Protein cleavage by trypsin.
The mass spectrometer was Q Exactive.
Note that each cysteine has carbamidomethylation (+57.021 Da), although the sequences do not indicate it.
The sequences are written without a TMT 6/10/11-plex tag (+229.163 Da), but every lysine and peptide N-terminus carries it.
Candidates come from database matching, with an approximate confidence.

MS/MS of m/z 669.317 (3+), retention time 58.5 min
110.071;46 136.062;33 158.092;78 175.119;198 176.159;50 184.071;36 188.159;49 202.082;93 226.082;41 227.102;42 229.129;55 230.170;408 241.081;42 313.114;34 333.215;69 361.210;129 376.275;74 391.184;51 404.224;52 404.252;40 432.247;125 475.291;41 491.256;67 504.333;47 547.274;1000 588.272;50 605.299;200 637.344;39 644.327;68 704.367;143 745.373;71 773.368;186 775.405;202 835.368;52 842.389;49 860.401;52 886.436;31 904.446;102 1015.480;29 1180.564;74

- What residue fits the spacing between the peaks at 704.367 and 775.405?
  The spacing comes out at 71.038. That corresponds to alanine (A), residue mass 71.037.

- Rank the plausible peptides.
  1. MADPESNQEAVNSSAAR | secure, 99%

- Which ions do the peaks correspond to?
  175.12 (y1 +R); 404.22 (y4 +SAA); 491.26 (y5 +S); 605.30 (y6 +N); 704.37 (y7 +V); 775.41 (y8 +A); 904.45 (y9 +E); 361.21 (b1 +M); 432.25 (b2 +A); 547.27 (b3 +D); 644.33 (b4 +P); 773.37 (b5 +E); 860.40 (b6 +S); 158.09 (y1-NH3); 229.13 (y2-NH3); 588.27 (y6-NH3); 886.44 (y9-H2O); 1015.48 (y10-NH3); 842.39 (b6-H2O); 333.22 (a1); 404.25 (a2); 745.37 (a5); 184.07 (internal-SN-H2O); 202.08 (internal-SN); 227.10 (internal-PE); 230.17 (whole tag)

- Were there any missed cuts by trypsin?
  No, none.

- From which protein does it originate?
  E3 ubiquitin-protein ligase TRIP12 (TRIP12, Q14669), residues 356 to 372.